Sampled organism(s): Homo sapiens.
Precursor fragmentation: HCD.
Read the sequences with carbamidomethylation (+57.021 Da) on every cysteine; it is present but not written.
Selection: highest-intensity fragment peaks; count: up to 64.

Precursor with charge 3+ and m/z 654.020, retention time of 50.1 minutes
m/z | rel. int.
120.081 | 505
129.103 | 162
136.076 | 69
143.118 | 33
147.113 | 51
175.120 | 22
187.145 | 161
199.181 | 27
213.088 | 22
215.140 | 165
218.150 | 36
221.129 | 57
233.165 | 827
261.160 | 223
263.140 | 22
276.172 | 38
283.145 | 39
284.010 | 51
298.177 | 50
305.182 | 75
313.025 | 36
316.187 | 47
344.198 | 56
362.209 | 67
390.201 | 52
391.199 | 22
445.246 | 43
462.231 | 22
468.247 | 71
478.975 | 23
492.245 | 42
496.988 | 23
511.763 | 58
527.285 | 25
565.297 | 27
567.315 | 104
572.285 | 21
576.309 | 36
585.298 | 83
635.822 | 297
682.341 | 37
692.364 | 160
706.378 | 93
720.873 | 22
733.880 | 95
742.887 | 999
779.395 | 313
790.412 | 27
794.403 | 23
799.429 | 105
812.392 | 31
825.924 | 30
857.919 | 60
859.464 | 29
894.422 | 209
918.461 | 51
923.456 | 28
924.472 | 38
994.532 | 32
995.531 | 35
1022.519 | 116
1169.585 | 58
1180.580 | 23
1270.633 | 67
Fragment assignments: 147.113: y(1); 218.150: y(2); 305.182: y(3); 468.247: y(4); 567.315: y(5); 682.341: y(6); 779.395: y(7); 390.201: y(7)++; 894.422: y(8); 1022.519: y(9); 511.763: y(9)++; 1169.585: y(10); 585.298: y(10)++; 1270.633: y(11); 635.822: y(11)++; 692.364: y(12)++; 742.887: y(13)++; 799.429: y(14)++; 129.103: y(1)-H2O; 733.880: y(13)-H2O++; 187.145: internal IT-CO; 213.088: internal DP; 215.140: internal IT; 233.165: internal FI-CO; 261.160: internal FI; 263.140: internal VY; 276.172: internal KF; 298.177: internal TLT-H2O; 316.187: internal TLT; 344.198: internal FIT-H2O; 362.209: internal FIT; 391.199: internal FKD; 492.245: internal TFKD; 120.081: imm(F); 136.076: imm(Y)
Sequences that fit:
1) SKFITLTFKDPDVYSAK (0.99)
Monoisotopic mass: 1959.0353 Da; Share of listed intensity explained: 84%; Protein: Carbohydrate sulfotransferase 10 (CHST10, O43529); Observed mass: 1959.038 Da